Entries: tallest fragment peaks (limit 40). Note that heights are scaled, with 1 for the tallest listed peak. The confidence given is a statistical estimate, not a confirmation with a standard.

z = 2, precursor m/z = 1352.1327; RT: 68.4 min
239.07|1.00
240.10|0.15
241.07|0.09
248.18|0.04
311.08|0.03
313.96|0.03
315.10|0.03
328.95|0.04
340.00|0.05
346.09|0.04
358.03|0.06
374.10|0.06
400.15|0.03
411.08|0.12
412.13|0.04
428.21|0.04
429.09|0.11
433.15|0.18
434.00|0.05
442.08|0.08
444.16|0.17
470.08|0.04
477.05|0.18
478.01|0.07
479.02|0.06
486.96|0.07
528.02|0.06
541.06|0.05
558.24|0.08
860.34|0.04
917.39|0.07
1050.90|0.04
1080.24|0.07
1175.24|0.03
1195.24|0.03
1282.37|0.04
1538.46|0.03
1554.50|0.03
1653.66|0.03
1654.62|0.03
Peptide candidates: {"SDNIWYTAVVNTGSDYGNSTNPVTK": "90%"}
Modifications: none | Molecular formula: C117H175N31O43 | Theoretical neutral mass: 2702.2460 Da | Precursor mass error: +1.8 ppm | Matched intensity: 15% | Bonds covered: 8 of 24 | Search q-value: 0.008 | Specificity: one end was not made by the enzyme
Annotation: {"y2": 248.18, "y4": 444.16, "y5": 558.24, "y8": 860.34, "y9": 917.39, "y12": 1282.37, "y15": 1554.50, "y16": 1653.66, "y16 M+1": 1654.62}

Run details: Species in the dataset: Vibrio cholerae O1 biovar El Tor str. N16961 and Vibrio phage ICP1_2006_E. Sample conditions: strain: ICP1_2006_Dha_E deltaCRISPR deltacas2-3; material: purified ICP1 virions; genotype: PLE-negative host; treatment: infection with ICP1_2006_Dha_E deltaCRISPR deltacas2-3 at MOI 2.5. The proteins were cleaved with trypsin. The spectra come from Orbitrap Fusion Lumos, and fragmentation was by HCD. Fragment tolerance: 0.5 m/z.